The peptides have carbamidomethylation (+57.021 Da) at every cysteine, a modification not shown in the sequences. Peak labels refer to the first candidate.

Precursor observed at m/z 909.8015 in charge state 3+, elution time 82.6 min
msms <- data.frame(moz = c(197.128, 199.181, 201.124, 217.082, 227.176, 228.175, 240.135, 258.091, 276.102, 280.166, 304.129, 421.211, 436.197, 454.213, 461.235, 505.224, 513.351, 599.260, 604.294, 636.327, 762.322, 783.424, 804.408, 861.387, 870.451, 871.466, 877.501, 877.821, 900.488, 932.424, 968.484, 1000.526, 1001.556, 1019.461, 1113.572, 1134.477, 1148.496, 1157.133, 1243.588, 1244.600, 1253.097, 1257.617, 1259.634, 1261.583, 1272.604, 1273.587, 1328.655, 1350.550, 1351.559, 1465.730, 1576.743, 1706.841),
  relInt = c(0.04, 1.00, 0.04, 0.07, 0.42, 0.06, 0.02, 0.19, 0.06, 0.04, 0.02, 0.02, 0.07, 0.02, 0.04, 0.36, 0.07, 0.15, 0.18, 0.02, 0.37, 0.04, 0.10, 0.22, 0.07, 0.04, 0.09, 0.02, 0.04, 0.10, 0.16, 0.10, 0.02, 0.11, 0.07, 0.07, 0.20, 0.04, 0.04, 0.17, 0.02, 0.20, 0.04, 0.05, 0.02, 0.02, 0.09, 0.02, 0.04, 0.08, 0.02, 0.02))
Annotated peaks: y4 = 505.22, y5 = 604.29, y7 = 804.41, y9 = 1000.53, y11 = 1257.62, y12 = 1328.66, y13 = 1465.73, y15 = 1706.84, y20 2+ = 1113.57, b2 = 227.18, y14-NH3 = 1576.74, y17-NH3 2+ = 968.48, a2 = 199.18, internal PV = 197.13, internal VT = 201.12, internal PC = 258.09, internal MGS = 276.10, internal VSSF = 421.21, internal PCPV = 454.21
Call: IIMGSVSSFVIQHAPCPVTVVKDNE
Conf.: probable
Modifications: only the fixed ones; Molecular formula: C120H195N31O37S2; Calculated monoisotopic mass: 2726.3772 Da; Share of listed intensity explained: 57%; Order not shown by the fragments: M3-S5, V6-V10, I11-Q12, P15-C16, P17-V18, T19-V20, K22-E25

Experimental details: This sample is of Arabidopsis thaliana origin. Experimental condition: strain: Col-0; material: roots; treatment: naphthyl acetic acid; dose: 5 µM; time: 3 days after treatment (17 days growth); medium: 0.3x Murashige and Skoog, 1% sucrose, liquid; extract: anti-GFP co-immunoprecipitation of crosslinked microsomes. Cleavage enzyme: trypsin. Measured on Q Exactive.